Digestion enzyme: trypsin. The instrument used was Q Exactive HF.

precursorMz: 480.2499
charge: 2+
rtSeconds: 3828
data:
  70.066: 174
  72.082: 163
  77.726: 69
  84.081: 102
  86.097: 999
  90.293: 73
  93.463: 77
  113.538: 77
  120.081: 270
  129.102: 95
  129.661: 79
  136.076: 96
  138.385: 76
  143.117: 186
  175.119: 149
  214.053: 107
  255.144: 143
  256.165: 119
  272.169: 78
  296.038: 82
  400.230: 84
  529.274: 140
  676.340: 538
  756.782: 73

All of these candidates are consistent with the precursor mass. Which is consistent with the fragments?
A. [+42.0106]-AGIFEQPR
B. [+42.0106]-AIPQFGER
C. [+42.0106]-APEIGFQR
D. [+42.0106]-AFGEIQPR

A; [+42.0106]-AGIFEQPR.

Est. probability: 0.99
Interpreted peaks: 175.12: y1, 272.17: y2, 400.23: y3, 529.27: y4, 676.34: y5, 255.14: y2-NH3, 256.17: a3, 70.07: Imm-P, 86.10: Imm-L/I, 120.08: Imm-F